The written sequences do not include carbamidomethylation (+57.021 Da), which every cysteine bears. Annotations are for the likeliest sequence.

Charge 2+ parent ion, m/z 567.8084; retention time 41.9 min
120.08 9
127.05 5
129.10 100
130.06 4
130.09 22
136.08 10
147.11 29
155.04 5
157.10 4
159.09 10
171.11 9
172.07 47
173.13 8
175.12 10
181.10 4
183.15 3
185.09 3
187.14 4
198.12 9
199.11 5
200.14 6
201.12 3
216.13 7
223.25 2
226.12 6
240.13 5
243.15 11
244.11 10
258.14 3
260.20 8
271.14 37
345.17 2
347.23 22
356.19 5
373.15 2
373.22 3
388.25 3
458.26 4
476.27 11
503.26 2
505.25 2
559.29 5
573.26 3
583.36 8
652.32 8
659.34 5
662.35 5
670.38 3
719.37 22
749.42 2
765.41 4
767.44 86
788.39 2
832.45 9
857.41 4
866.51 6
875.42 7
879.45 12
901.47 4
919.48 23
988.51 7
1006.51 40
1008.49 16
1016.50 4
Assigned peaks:
147.11 y1+
260.20 y2+
347.23 y3+
476.27 y4+
662.35 y5+
719.37 y6+
832.45 y7+
919.48 y8+
1006.51 y9+
216.13 b2+
659.34 b6+
788.39 b7+
875.42 b8+
988.51 b9+
129.10 y1-H2O+
130.09 y1-NH3+
458.26 y4-H2O+
901.47 y8-H2O+
198.12 b2-H2O+
199.11 b2-NH3+
857.41 b8-H2O+
559.29 parent-NH3++
345.17 int(SSLG)
373.15 int(GWE)
159.09 imm. W
Assignment: KSSLGWESLK
Reliability: very high, 99%
Other candidates: nothing close
Modifications: none | Formula: C51H83N13O16 | Monoisotopic mass: 1133.6081 Da | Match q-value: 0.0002 | Organism: Mus musculus
Apparently also in the isolation window: KENIFQMAR [z=2] - y1+ 175.12, b2+ 258.14, y4+ 505.25, y5+ 652.32, y6+ 765.41, y7+ 879.45, y8+ 1008.49

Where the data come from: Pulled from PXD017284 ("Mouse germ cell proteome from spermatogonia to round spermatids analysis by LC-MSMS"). Source species: Mus musculus. Recorded for this sample: material: male germ cells; fraction: fraction 4. Peptides were produced with trypsin as the protease. Fragment spectra were generated by HCD and measured on Q Exactive HF.